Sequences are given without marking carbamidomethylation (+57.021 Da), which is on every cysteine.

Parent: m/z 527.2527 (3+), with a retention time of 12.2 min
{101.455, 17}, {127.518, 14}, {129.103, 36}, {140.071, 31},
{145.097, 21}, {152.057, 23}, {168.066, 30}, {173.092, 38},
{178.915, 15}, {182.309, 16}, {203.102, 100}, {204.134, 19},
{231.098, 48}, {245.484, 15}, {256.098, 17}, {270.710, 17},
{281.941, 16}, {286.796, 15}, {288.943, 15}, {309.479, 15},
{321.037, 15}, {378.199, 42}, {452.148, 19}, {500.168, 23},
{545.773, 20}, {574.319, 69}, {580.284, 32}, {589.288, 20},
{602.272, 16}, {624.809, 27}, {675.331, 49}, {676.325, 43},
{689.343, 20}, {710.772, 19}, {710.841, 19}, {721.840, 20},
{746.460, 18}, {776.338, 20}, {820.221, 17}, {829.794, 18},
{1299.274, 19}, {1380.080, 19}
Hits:
#1 TETASSGKEDPVSSGK	secure, 99%
Modifications: none | Calculated monoisotopic mass: 1578.7373 Da | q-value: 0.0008 | Precursor neutral mass: 1578.736 Da | Order taken from the database: T1-E2, S6-E9, P11-V12, G15-K16
Matched peaks:
- y2, 204.13
- y4, 378.20
- y6, 574.32
- y7, 689.34
- y11^2, 545.77
- y12^2, 589.29
- y13^2, 624.81
- y14^2, 675.33
- b2, 231.10
- y1-H2O, 129.10
- y12-H2O^2, 580.28
- a2, 203.10
- internal TA-CO, 145.10
- internal TA, 173.09

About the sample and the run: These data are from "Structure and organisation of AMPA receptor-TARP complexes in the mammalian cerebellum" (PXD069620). Sample: Sus scrofa domesticus. Sample conditions: material: cerebellar synaptosome AMPA receptor complexes; treatment: GluA4 nanobody (Nb74) pull-down. The proteins underwent trypsin digestion. Measured on Q Exactive Plus (HCD).